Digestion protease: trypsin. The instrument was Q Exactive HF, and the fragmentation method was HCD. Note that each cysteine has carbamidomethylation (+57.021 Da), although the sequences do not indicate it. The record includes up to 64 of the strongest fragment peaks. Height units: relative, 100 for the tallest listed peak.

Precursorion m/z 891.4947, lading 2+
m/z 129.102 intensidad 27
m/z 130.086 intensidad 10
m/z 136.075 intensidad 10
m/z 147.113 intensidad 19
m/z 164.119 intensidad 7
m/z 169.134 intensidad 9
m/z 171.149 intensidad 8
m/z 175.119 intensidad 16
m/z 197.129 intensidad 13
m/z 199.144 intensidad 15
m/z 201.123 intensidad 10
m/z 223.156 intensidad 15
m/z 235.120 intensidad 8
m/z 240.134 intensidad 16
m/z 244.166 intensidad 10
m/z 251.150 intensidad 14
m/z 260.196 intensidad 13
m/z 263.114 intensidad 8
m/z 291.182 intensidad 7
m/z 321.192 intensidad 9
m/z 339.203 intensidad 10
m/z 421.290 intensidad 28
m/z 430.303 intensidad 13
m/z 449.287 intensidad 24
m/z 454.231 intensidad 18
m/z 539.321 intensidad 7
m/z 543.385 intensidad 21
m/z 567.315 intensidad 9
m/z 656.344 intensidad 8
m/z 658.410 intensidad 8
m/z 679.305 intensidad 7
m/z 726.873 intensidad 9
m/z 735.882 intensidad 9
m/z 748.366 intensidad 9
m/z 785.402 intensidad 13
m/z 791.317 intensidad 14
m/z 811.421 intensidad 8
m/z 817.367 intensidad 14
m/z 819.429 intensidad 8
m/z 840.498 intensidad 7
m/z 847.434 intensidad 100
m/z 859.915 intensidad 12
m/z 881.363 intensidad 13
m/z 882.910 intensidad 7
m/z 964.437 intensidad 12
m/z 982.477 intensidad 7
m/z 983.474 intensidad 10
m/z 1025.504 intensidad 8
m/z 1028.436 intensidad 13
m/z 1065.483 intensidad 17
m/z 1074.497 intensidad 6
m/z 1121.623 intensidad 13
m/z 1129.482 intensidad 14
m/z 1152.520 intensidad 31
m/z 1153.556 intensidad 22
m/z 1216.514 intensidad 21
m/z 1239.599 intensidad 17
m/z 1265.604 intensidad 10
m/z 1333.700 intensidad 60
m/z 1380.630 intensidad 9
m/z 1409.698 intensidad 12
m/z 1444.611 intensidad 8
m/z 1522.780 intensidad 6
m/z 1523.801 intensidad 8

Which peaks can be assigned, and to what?
129.10 is y1-H2O, 130.09 is y1-NH3, 136.08 is immonium Y, 147.11 is y1, 171.15 is a2, 199.14 is b2, 260.20 is y2, 421.29 is a4, 430.30 is y4, 449.29 is b4, 543.39 is y5, 658.41 is y6, 726.87 is y13-H2O²⁺, 735.88 is y13²⁺, 1025.50 is b9, 1121.62 is y10, 1239.60 is b11, 1333.70 is y12, 1409.70 is b13, 1522.78 is b14

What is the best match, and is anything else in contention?
VVLHPDYSNVDIGLIK (confident)